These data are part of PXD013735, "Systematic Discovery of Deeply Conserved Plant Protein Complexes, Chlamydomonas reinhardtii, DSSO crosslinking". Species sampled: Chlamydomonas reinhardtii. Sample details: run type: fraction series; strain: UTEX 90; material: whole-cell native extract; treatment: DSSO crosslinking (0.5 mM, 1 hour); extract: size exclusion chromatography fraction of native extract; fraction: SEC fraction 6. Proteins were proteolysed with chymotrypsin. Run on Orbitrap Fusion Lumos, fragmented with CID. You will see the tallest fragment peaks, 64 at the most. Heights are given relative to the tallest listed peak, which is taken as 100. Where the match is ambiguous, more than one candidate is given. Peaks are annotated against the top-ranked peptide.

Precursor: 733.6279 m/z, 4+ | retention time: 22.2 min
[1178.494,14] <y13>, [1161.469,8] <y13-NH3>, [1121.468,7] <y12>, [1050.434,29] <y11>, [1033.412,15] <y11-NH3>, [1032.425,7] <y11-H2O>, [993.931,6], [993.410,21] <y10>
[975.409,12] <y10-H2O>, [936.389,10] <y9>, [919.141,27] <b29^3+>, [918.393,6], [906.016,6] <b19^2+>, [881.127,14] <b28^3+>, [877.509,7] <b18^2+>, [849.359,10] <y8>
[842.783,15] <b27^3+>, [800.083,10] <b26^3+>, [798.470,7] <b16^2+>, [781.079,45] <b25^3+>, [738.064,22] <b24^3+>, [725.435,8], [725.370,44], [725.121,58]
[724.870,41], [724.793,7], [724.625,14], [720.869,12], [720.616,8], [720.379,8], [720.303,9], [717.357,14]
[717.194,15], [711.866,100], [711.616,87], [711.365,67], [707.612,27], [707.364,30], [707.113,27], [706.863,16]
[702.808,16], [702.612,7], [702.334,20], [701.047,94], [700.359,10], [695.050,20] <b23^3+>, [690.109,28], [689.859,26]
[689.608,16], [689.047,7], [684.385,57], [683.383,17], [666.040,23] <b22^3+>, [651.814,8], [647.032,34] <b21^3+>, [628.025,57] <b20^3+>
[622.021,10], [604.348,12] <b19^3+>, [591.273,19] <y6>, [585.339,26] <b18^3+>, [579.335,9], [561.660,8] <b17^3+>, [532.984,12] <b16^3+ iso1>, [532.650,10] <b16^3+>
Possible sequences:
* RALKAREAAAKAASTVSAGAGGSEEGKDNSA | high
Elemental formula: C118H203N41O46
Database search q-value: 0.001
Protein: Inner membrane ALBINO3-like protein 2, chloroplastic (ALB3.2, Q8LKI3)
Residues: 392-422
Taxon: Chlamydomonas reinhardtii
Stretches of unproven order: R1-V16, S30-A31